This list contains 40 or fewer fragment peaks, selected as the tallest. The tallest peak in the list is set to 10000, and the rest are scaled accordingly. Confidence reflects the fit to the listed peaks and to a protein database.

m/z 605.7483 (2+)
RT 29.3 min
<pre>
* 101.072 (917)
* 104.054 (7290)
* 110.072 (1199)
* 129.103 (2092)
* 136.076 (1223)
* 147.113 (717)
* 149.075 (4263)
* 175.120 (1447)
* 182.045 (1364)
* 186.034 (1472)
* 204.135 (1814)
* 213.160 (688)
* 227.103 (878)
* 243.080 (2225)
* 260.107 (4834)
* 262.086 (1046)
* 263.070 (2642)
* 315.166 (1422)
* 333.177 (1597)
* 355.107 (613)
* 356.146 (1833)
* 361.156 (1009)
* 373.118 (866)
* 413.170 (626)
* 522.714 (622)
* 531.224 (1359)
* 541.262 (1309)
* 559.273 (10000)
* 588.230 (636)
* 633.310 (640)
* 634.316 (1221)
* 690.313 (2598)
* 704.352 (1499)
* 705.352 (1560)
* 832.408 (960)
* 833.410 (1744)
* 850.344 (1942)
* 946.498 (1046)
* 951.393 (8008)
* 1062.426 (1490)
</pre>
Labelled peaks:
- 101.072: Q immonium
- 104.054: M immonium
- 129.103: y1-H2O
- 147.113: y1
- 204.135: y2
- 227.103: int PE
- 243.080: b2-NH3
- 260.107: b2
- 262.086: int TC[+57.0215]
- 315.166: y3-H2O
- 333.177: y3
- 356.146: int PEE
- 361.156: b3
- 413.170: int PEEG
- 531.224: y9-H2O++
- 541.262: y5-H2O
- 559.273: y5
- 690.313: y6
- 850.344: y7
- 951.393: y8
- 1062.426: y9-NH3
Leading candidate: MQTC[+57.0215]MPEEGK, probability 99%
Molecular formula: C47H79N13O18S3
Precursor mass error: -0.6 ppm
Backbone bonds with an ion: 7 of 9
Protein's organism: Homo sapiens

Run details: Sample origin: Homo sapiens. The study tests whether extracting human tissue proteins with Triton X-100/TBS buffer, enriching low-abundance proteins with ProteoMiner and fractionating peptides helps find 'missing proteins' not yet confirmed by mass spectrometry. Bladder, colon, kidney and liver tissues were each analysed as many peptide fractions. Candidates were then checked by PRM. Sample details: material: bladder tissue; method: LC-MS/MS, Q Exactive HF. Precursors were fragmented using HCD.